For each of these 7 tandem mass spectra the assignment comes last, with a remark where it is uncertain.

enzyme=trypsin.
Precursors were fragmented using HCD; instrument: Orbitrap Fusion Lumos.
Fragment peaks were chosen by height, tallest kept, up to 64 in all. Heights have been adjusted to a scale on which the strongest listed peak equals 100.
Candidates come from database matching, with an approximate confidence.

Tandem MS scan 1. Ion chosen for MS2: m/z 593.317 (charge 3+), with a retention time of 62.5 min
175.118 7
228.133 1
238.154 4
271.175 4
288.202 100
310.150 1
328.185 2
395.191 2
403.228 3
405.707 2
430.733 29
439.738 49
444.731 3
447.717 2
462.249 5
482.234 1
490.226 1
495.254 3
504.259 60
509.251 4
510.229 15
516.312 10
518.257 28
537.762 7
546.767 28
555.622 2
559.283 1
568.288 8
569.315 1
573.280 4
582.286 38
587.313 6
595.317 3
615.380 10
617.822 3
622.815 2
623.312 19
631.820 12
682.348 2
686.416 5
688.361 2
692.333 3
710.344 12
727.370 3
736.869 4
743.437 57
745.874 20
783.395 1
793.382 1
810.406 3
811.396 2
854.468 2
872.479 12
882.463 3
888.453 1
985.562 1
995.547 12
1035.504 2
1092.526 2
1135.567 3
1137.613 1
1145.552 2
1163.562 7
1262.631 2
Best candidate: [+27.9949]-LAEPAPTGEQLQNILR
Estimated probability: 0.15
Other possibilities: NLPRPNVDRESPDIR - 0.15; something else - 0.70
Different peptides fit this precursor.
Interpreted peaks (first sequence):
175.118 7 y_1
228.133 1 ?
238.154 4 ?
271.175 4 y_2-NH3
288.202 100 y_2
310.150 1 ?
328.185 2 ?
395.191 2 internal-EPAP
403.228 3 ?
405.707 2 ?
430.733 29 ?
439.738 49 ?
444.731 3 ?
447.717 2 ?
462.249 5 ?
482.234 1 ?
490.226 1 ?
495.254 3 ?
504.259 60 ?
509.251 4 ?
510.229 15 ?
516.312 10 ?
518.257 28 ?
537.762 7 ?
546.767 28 ?
555.622 2 ?
559.283 1 ?
568.288 8 ?
569.315 1 ?
573.280 4 ?
582.286 38 ?
587.313 6 prec-H2O+++
595.317 3 ?
615.380 10 ?
617.822 3 ?
622.815 2 ?
623.312 19 ?
631.820 12 ?
682.348 2 ?
686.416 5 ?
688.361 2 ?
692.333 3 ?
710.344 12 ?
727.370 3 ?
736.869 4 ?
743.437 57 ?
745.874 20 ?
783.395 1 ?
793.382 1 ?
810.406 3 ?
811.396 2 ?
854.468 2 ?
872.479 12 ?
882.463 3 ?
888.453 1 ?
985.562 1 ?
995.547 12 y_8-H2O
1035.504 2 ?
1092.526 2 ?
1135.567 3 b_11
1137.613 1 ?
1145.552 2 ?
1163.562 7 ?
1262.631 2 ?

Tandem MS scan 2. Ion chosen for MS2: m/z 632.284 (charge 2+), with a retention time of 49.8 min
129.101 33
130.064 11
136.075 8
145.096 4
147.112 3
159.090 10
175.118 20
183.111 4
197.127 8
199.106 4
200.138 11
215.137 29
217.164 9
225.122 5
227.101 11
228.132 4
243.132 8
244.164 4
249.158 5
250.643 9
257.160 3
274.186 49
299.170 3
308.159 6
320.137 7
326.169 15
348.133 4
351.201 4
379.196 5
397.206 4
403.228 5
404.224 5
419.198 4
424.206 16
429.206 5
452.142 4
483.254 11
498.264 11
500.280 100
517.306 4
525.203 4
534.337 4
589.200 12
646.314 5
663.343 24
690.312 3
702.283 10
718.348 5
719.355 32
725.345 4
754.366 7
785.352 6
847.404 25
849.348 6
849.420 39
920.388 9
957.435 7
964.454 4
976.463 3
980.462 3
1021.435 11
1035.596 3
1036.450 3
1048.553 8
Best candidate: ELTAFLHNM[+15.9949]GD
Estimated probability: 0.95
Other possibilities: nothing close
Interpreted peaks:
129.101 33 ?
130.064 11 ?
136.075 8 ?
145.096 4 ?
147.112 3 ?
159.090 10 ?
175.118 20 ?
183.111 4 ?
197.127 8 ?
199.106 4 ?
200.138 11 ?
215.137 29 a_2
217.164 9 ?
225.122 5 b_2-H2O
227.101 11 ?
228.132 4 ?
243.132 8 b_2
244.164 4 ?
249.158 5 ?
250.643 9 ?
257.160 3 ?
274.186 49 ?
299.170 3 ?
308.159 6 ?
320.137 7 ?
326.169 15 b_3-H2O
348.133 4 ?
351.201 4 ?
379.196 5 ?
397.206 4 b_4-H2O
403.228 5 ?
404.224 5 ?
419.198 4 ?
424.206 16 ?
429.206 5 ?
452.142 4 y_4
483.254 11 ?
498.264 11 ?
500.280 100 ?
517.306 4 ?
525.203 4 y_5-CH4SO
534.337 4 ?
589.200 12 y_5
646.314 5 ?
663.343 24 ?
690.312 3 ?
702.283 10 y_6
718.348 5 ?
719.355 32 ?
725.345 4 ?
754.366 7 ?
785.352 6 y_7-CH4SO
847.404 25 ?
849.348 6 y_7
849.420 39 ?
920.388 9 y_8
957.435 7 y_9-CH4SO
964.454 4 ?
976.463 3 ?
980.462 3 ?
1021.435 11 y_9
1035.596 3 ?
1036.450 3 ?
1048.553 8 ?

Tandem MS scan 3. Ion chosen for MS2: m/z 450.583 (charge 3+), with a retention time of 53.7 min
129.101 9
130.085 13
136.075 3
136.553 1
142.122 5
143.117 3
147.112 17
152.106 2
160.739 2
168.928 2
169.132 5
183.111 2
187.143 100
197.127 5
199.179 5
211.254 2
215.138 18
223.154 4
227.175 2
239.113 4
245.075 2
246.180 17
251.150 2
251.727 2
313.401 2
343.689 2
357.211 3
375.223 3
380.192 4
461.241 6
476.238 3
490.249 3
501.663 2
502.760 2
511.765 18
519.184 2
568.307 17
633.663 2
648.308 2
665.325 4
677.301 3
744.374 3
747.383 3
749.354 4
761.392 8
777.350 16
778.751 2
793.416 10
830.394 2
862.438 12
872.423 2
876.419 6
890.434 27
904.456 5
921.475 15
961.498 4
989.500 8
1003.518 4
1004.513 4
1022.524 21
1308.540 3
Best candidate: TLLTQFRDQ[+0.9840]VK
Estimated probability: 0.99
Other possibilities: nothing close
Interpreted peaks:
129.101 9 y_1-H2O
130.085 13 y_1-NH3
136.075 3 ?
136.553 1 ?
142.122 5 ?
143.117 3 ?
147.112 17 y_1
152.106 2 ?
160.739 2 ?
168.928 2 ?
169.132 5 ?
183.111 2 ?
187.143 100 a_2
197.127 5 b_2-H2O
199.179 5 internal-LL-CO
211.254 2 ?
215.138 18 b_2
223.154 4 ?
227.175 2 internal-LL
239.113 4 ?
245.075 2 internal-DQ[+0.9840]
246.180 17 y_2
251.150 2 ?
251.727 2 ?
313.401 2 ?
343.689 2 ?
357.211 3 y_3-H2O
375.223 3 y_3
380.192 4 ?
461.241 6 y_7++
476.238 3 ?
490.249 3 y_4
501.663 2 ?
502.760 2 y_8-H2O++
511.765 18 y_8++
519.184 2 ?
568.307 17 y_9++
633.663 2 ?
648.308 2 ?
665.325 4 ?
677.301 3 ?
744.374 3 ?
747.383 3 ?
749.354 4 ?
761.392 8 ?
777.350 16 ?
778.751 2 ?
793.416 10 y_6
830.394 2 ?
862.438 12 ?
872.423 2 ?
876.419 6 ?
890.434 27 ?
904.456 5 y_7-NH3
921.475 15 y_7
961.498 4 ?
989.500 8 ?
1003.518 4 ?
1004.513 4 y_8-H2O
1022.524 21 y_8
1308.540 3 ?

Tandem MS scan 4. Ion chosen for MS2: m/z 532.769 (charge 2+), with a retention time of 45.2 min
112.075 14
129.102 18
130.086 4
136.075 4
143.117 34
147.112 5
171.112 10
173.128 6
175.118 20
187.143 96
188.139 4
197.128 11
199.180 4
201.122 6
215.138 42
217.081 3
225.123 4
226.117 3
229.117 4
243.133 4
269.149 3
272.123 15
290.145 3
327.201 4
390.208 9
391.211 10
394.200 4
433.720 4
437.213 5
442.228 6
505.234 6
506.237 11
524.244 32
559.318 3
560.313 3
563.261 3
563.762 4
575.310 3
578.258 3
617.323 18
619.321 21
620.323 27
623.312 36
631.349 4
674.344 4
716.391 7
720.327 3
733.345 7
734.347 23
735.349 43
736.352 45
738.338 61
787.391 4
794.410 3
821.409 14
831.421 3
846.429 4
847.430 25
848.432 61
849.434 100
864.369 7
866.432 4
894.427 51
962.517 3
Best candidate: GIK[+27.9949]DVSFDR
Estimated probability: 0.85
Other possibilities: [+27.9949]-GIKDVSFDR - 0.05
Positional isomers that this scan does not fully resolve.
Interpreted peaks (first sequence):
112.075 14 ?
129.102 18 ?
130.086 4 ?
136.075 4 ?
143.117 34 a_2
147.112 5 ?
171.112 10 b_2
173.128 6 ?
175.118 20 y_1
187.143 96 ?
188.139 4 ?
197.128 11 ?
199.180 4 ?
201.122 6 ?
215.138 42 ?
217.081 3 ?
225.123 4 ?
226.117 3 ?
229.117 4 ?
243.133 4 ?
269.149 3 ?
272.123 15 ?
290.145 3 y_2
327.201 4 b_3
390.208 9 ?
391.211 10 ?
394.200 4 ?
433.720 4 ?
437.213 5 y_3
442.228 6 b_4
505.234 6 ?
506.237 11 y_4-H2O
524.244 32 y_4
559.318 3 ?
560.313 3 ?
563.261 3 ?
563.762 4 ?
575.310 3 ?
578.258 3 ?
617.323 18 ?
619.321 21 ?
620.323 27 ?
623.312 36 y_5
631.349 4 ?
674.344 4 ?
716.391 7 ?
720.327 3 y_6-H2O
733.345 7 ?
734.347 23 ?
735.349 43 ?
736.352 45 ?
738.338 61 y_6
787.391 4 ?
794.410 3 ?
821.409 14 ?
831.421 3 ?
846.429 4 ?
847.430 25 ?
848.432 61 ?
849.434 100 ?
864.369 7 ?
866.432 4 ?
894.427 51 y_7
962.517 3 ?

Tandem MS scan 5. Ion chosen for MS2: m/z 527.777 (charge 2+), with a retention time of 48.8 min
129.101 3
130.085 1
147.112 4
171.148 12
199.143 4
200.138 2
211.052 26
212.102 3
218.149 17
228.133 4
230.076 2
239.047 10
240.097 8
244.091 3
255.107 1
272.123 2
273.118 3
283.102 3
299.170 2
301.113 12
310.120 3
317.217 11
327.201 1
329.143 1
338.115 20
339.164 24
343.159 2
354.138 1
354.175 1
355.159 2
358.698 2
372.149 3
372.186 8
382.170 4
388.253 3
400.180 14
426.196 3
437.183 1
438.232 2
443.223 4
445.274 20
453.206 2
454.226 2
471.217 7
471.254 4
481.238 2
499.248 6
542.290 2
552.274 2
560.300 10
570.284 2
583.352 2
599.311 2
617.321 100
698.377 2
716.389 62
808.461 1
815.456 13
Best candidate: [+42.0106]-AQPVGGLNEK
Estimated probability: 0.85
Other possibilities: something else - 0.15
Interpreted peaks:
129.101 3 y_1-H2O
130.085 1 y_1-NH3
147.112 4 y_1
171.148 12 ?
199.143 4 ?
200.138 2 internal-LN-CO
211.052 26 ?
212.102 3 ?
218.149 17 ?
228.133 4 internal-LN
230.076 2 ?
239.047 10 ?
240.097 8 ?
244.091 3 internal-NE
255.107 1 ?
272.123 2 ?
273.118 3 ?
283.102 3 ?
299.170 2 ?
301.113 12 ?
310.120 3 ?
317.217 11 ?
327.201 1 internal-VGGL
329.143 1 ?
338.115 20 ?
339.164 24 b_3
343.159 2 ?
354.138 1 ?
354.175 1 ?
355.159 2 ?
358.698 2 y_7++
372.149 3 ?
372.186 8 y_3-H2O
382.170 4 ?
388.253 3 ?
400.180 14 ?
426.196 3 ?
437.183 1 ?
438.232 2 b_4
443.223 4 ?
445.274 20 ?
453.206 2 ?
454.226 2 ?
471.217 7 ?
471.254 4 y_9++
481.238 2 ?
499.248 6 ?
542.290 2 y_5-H2O
552.274 2 b_6
560.300 10 y_5
570.284 2 ?
583.352 2 ?
599.311 2 y_6-H2O
617.321 100 y_6
698.377 2 y_7-H2O
716.389 62 y_7
808.461 1 ?
815.456 13 ?

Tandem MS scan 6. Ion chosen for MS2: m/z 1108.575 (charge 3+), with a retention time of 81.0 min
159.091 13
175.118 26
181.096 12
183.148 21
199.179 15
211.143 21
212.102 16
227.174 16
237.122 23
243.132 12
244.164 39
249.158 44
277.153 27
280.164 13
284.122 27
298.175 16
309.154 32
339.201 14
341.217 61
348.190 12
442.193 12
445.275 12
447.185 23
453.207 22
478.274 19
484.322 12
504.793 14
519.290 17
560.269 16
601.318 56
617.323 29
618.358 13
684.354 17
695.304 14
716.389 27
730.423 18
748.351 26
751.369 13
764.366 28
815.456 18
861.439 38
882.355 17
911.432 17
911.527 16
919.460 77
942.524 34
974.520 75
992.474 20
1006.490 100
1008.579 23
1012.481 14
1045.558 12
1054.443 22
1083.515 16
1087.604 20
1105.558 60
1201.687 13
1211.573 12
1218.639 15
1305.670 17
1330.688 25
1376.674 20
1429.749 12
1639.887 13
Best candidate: FIGM[+15.9949]TEPSIIAAEPPNPLVNELIIM[+15.9949]PDIEK
Estimated probability: 0.40
Other possibilities: something else - 0.60
Interpreted peaks:
159.091 13 ?
175.118 26 ?
181.096 12 ?
183.148 21 ?
199.179 15 ?
211.143 21 ?
212.102 16 ?
227.174 16 ?
237.122 23 ?
243.132 12 ?
244.164 39 ?
249.158 44 ?
277.153 27 ?
280.164 13 internal-PSI-H2O
284.122 27 ?
298.175 16 internal-PSI
309.154 32 internal-PPN
339.201 14 ?
341.217 61 ?
348.190 12 ?
442.193 12 ?
445.275 12 ?
447.185 23 ?
453.207 22 ?
478.274 19 ?
484.322 12 ?
504.793 14 ?
519.290 17 internal-PPNPL
560.269 16 ?
601.318 56 y_5
617.323 29 ?
618.358 13 internal-PPNPLV
684.354 17 y_6-CH4SO
695.304 14 b_6
716.389 27 ?
730.423 18 ?
748.351 26 y_6
751.369 13 ?
764.366 28 ?
815.456 18 ?
861.439 38 y_7
882.355 17 ?
911.432 17 ?
911.527 16 ?
919.460 77 ?
942.524 34 ?
974.520 75 y_8
992.474 20 b_9
1006.490 100 ?
1008.579 23 ?
1012.481 14 ?
1045.558 12 ?
1054.443 22 ?
1083.515 16 ?
1087.604 20 y_9
1105.558 60 b_10
1201.687 13 ?
1211.573 12 ?
1218.639 15 ?
1305.670 17 ?
1330.688 25 y_11
1376.674 20 b_13
1429.749 12 y_12
1639.887 13 y_14

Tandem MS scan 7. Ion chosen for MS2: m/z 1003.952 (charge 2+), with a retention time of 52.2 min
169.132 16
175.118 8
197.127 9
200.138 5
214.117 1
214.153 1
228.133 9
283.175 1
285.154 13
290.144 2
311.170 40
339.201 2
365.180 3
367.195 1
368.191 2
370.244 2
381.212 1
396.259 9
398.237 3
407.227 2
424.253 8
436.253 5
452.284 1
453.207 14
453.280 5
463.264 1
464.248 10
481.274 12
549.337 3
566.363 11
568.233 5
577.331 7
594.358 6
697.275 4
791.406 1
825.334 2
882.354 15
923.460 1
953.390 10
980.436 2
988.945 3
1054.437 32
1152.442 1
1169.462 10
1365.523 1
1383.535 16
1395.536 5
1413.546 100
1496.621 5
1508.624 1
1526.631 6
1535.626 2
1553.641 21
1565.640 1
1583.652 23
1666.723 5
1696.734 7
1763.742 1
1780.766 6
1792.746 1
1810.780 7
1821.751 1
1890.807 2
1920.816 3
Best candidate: VPNGKNLDAGKAGVEVDDR plus an iron(III) ion in place of three protons (+52.911 Da), site not determined
Estimated probability: 0.40
Other possibilities: something else - 0.60
Interpreted peaks:
169.132 16 a_2
175.118 8 y_1
197.127 9 b_2
200.138 5 ?
214.117 1 ?
214.153 1 ?
228.133 9 internal-AGV
283.175 1 a_3
285.154 13 ?
290.144 2 y_2
311.170 40 b_3
339.201 2 ?
365.180 3 ?
367.195 1 ?
368.191 2 b_4
370.244 2 ?
381.212 1 ?
396.259 9 ?
398.237 3 ?
407.227 2 ?
424.253 8 ?
436.253 5 ?
452.284 1 ?
453.207 14 ?
453.280 5 ?
463.264 1 ?
464.248 10 ?
481.274 12 ?
549.337 3 ?
566.363 11 ?
568.233 5 ?
577.331 7 ?
594.358 6 ?
697.275 4 ?
791.406 1 ?
825.334 2 ?
882.354 15 ?
923.460 1 ?
953.390 10 ?
980.436 2 ?
988.945 3 ?
1054.437 32 ?
1152.442 1 y_11-NH3
1169.462 10 y_11
1365.523 1 ?
1383.535 16 ?
1395.536 5 ?
1413.546 100 ?
1496.621 5 ?
1508.624 1 ?
1526.631 6 ?
1535.626 2 ?
1553.641 21 ?
1565.640 1 ?
1583.652 23 ?
1666.723 5 ?
1696.734 7 y_16
1763.742 1 ?
1780.766 6 ?
1792.746 1 ?
1810.780 7 y_17
1821.751 1 ?
1890.807 2 y_18-NH3
1920.816 3 ?